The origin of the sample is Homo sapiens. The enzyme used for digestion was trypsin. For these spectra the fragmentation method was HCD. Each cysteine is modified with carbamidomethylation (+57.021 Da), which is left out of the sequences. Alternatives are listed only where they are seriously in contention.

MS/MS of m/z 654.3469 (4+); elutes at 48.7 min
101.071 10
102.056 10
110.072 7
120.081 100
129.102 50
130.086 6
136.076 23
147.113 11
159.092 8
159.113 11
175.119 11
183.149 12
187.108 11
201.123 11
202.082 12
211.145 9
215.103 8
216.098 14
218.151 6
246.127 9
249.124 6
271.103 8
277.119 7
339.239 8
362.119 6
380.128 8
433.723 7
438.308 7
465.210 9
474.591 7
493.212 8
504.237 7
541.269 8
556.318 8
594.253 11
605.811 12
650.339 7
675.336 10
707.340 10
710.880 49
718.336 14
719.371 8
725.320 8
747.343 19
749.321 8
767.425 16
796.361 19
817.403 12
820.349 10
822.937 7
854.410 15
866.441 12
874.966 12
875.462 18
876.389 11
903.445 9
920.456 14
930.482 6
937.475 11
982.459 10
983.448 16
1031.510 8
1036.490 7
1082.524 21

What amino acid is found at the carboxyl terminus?
Lysine, written K.

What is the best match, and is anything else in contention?
KGKEFEFSQLPLKVEFLECSAK
Certainty: near certain
Next best: none found

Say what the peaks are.
101.07	Q immonium
102.06	E immonium
120.08	F immonium
129.10	y1-H2O
130.09	y1-NH3
147.11	y1
183.15	internal-LP-CO
201.12	y2-NH3
211.15	internal-LP
216.10	internal-SQ
218.15	y2
249.12	internal-EF-CO
277.12	internal-EF
339.24	internal-PLK
433.72	b7(2+)
438.31	internal-PLKV
465.21	y4
541.27	b9(2+)
594.25	y5
605.81	y10(2+)
707.34	y6
710.88	y12(2+)
719.37	b6
767.43	y13(2+)
822.94	y14-NH3(2+)
854.41	y7
866.44	b7
874.97	y15(2+)
875.46	y15(2+)+i
983.45	y8
1082.52	y9

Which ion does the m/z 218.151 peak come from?
The annotation at m/z 218.151 is y2, which stands for the last 2 residues (AK), charge 1+.